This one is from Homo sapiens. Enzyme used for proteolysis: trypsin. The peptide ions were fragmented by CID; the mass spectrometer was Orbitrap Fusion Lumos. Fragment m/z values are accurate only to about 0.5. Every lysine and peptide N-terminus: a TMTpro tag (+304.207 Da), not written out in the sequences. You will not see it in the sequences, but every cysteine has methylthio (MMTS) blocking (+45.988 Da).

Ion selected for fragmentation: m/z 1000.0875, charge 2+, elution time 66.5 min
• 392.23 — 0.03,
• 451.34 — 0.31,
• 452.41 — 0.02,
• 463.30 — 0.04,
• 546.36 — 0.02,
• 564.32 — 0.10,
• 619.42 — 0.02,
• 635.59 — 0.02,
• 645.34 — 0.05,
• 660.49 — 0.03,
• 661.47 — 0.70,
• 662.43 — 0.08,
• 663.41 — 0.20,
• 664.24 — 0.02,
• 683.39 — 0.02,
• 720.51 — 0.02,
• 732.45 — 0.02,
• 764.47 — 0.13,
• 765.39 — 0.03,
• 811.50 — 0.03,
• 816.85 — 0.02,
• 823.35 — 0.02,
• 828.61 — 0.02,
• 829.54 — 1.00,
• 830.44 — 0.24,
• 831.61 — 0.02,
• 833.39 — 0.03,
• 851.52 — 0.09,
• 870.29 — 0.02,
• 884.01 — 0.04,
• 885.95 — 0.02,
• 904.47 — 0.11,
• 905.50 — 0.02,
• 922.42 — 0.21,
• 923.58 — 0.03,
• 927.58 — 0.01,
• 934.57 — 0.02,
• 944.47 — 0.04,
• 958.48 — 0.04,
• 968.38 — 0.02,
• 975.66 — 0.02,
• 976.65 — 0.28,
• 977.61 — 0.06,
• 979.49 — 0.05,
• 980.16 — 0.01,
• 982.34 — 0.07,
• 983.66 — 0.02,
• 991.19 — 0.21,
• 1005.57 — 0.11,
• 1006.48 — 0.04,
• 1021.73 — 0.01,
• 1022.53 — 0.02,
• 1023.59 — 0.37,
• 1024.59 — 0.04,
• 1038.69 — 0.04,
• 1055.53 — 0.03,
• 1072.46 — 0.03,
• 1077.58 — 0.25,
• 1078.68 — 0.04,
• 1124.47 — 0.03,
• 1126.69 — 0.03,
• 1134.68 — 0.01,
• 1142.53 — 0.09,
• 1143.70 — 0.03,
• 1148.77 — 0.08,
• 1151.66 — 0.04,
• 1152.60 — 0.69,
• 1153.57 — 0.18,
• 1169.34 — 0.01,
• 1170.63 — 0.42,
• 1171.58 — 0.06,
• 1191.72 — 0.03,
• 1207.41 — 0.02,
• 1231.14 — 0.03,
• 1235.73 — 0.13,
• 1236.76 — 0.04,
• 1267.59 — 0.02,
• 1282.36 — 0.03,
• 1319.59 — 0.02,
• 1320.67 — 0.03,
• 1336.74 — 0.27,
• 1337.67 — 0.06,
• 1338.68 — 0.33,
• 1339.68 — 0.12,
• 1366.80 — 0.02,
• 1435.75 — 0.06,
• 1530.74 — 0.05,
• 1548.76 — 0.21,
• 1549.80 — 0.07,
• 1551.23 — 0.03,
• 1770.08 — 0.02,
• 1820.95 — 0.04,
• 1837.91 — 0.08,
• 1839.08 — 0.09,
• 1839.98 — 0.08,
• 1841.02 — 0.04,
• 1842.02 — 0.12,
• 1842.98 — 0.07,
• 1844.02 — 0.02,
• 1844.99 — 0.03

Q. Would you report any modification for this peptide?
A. None.

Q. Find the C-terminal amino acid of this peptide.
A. K, lysine.

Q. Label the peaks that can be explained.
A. y1+ 451.34, y3+ 661.47, y4+ 732.45, y5+ 829.54, y6+ 976.65, y7+ 1077.58, y8+ 1148.77, y9+ 1235.73, y10+ 1336.74, b1+ 392.23, b2+ 463.30, b4+ 663.41, b5+ 764.47, b6+ 851.52, b7+ 922.42, b8+ 1023.59, b9+ 1170.63, b11+ 1338.68, b13+ 1548.76, y5-H2O+ 811.50, b4-H2O+ 645.34, b6-H2O+ 833.39, b7-H2O+ 904.47, b8-H2O+ 1005.57, b9-H2O+ 1152.60, b11-H2O+ 1320.67, b3+ or y2+ 564.32, prec-H2O++ 991.19, y1+ 13C 452.41, y3+ 13C 662.43, b4+ 13C 664.24, b5+ 13C 765.39, y5+ 13C 830.44, b7+ 13C 923.58, y6+ 13C 977.61, b8-H2O+ 13C 1006.48, b8+ 13C 1024.59, y7+ 13C 1078.68, b9-H2O+ 13C 1153.57, b9+ 13C 1171.58, y9+ 13C 1236.76, y10+ 13C 1337.67, b11+ 13C 1339.68, b13+ 13C 1549.80

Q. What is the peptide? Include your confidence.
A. SATVTSATFPAPIK (confidence 0.99)

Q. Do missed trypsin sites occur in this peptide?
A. No missed cleavages.

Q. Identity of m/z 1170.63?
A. The signal at m/z 1170.63 corresponds to b9+, namely the first 9 residues (SATVTSATF), charge 1+.